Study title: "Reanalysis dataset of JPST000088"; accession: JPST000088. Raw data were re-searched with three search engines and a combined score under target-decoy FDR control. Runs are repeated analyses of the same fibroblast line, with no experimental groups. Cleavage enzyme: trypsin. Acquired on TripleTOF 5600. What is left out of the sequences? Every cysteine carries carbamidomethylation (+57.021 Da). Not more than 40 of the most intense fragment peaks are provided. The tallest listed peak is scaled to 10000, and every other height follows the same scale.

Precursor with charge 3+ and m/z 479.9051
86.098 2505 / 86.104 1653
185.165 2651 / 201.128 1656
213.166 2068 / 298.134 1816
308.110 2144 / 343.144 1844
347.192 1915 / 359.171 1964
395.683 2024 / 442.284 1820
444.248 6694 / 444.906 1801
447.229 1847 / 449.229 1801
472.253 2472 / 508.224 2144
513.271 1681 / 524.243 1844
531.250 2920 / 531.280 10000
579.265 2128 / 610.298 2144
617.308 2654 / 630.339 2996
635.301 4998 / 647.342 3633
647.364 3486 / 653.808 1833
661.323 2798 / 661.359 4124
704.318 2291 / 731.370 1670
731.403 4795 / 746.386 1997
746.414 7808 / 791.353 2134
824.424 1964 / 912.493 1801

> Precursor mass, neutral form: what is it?
The calculation (m/z − 1.00728) × 3 returns 1436.693 Da.

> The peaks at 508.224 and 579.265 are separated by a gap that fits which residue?
Here the gap is 71.041, a match for alanine (A) with its residue mass of 71.037.

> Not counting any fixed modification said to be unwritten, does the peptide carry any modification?
Negative.

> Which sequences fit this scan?
LSCFAQTVSPAEK (prob. 99%)

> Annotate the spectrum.
immonium L/I = 86.098 | b3-18 = 343.144 | y3 = 347.192 | y4 = 444.248 | b4 = 508.224 | y5-18 = 513.271 | y5 = 531.280 | b5 = 579.265 | y11-18^2 = 610.298 | y6 = 630.339 | y12-18^2 = 653.808 | y7 = 731.403 | b7-17 = 791.353 | y9-18 = 912.493